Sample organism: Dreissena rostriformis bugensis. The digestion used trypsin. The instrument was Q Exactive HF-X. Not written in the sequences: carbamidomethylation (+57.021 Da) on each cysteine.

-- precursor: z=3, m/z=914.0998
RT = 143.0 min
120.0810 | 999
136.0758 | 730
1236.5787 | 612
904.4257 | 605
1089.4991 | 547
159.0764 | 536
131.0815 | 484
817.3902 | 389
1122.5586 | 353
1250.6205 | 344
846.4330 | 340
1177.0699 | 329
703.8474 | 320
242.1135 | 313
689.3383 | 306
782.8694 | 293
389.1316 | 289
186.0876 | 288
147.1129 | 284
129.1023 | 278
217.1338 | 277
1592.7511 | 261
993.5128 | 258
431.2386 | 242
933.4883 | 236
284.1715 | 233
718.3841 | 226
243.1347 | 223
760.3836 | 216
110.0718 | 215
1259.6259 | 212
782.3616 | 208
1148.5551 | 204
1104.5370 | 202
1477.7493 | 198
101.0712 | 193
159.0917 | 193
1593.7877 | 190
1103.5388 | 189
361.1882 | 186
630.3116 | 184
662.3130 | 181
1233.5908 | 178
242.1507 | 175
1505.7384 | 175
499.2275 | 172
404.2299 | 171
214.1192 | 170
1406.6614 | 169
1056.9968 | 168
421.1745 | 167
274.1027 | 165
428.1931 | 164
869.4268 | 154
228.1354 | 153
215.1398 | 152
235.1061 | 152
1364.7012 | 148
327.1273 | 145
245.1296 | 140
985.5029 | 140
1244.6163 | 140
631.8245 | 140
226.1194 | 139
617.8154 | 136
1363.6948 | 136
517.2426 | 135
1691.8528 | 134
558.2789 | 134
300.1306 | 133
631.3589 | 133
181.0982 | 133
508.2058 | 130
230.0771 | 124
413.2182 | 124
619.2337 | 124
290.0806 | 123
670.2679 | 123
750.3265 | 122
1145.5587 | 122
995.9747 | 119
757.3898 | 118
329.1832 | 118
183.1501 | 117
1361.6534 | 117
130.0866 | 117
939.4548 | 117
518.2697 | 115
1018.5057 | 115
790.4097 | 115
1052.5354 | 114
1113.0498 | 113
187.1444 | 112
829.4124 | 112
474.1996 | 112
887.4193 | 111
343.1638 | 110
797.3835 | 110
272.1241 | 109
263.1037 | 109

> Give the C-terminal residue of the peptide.
Lysine (K).

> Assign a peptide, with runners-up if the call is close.
1) SADDFTLNANVNDLQEFQSSIFHK 0.99

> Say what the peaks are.
147.1129 = y1+, 284.1715 = y2+, 431.2386 = y3+, 631.3589 = y5+, 718.3841 = y6+, 846.4330 = y7+, 993.5128 = y8+, 1122.5586 = y9+, 1250.6205 = y10+, 1363.6948 = y11+, 1592.7511 = y13+, 1691.8528 = y14+, 995.9747 = y17++, 1052.5354 = y18++, 159.0764 = b2+, 274.1027 = b3+, 389.1316 = b4+, 750.3265 = b7+, 129.1023 = y1-H2O+, 130.0866 = y1-NH3+, 829.4124 = y7-NH3+, 1104.5370 = y9-H2O+, 1233.5908 = y10-NH3+, 619.2337 = b6-H2O+, 131.0815 = a2+, 300.1306 = int(NAN), 329.1832 = int(TLN), 101.0712 = imm(Q), 110.0718 = imm(H), 120.0810 = imm(F), 1364.7012 = y11+ isotope

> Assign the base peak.
That peak, m/z 120.0810, is imm(F): the immonium ion of phenylalanine.

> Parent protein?
Voltage-dependent anion-selective channel protein 2 (DPMN_181893, A0A9D4DEK2, Dreissena polymorpha), residues 173 to 196.

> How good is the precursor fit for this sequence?
m/z (calc) = 914.0998; error = 0.0 ppm.

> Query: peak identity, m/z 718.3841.
The peak at m/z 718.3841 belongs to y6+, i.e. the last 6 residues (SSIFHK), charge 1+.